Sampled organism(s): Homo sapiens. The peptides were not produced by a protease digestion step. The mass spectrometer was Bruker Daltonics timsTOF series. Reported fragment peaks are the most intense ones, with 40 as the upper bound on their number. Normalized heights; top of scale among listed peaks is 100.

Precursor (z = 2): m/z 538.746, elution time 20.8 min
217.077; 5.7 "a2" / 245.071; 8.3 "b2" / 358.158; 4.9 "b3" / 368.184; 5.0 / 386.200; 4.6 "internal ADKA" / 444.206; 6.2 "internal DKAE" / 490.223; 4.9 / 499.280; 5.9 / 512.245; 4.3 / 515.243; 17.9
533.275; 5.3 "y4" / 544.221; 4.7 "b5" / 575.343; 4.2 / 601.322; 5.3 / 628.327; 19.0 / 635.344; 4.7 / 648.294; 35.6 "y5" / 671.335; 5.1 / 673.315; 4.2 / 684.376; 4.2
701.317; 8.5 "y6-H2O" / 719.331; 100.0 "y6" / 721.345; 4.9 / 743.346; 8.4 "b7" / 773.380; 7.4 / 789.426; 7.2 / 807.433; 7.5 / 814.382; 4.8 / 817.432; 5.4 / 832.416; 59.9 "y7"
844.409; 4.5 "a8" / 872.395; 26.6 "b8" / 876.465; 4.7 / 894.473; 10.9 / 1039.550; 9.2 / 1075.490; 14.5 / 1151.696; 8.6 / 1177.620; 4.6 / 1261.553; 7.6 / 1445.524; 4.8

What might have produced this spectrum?
DEIADKAEW
Probability correct: 99%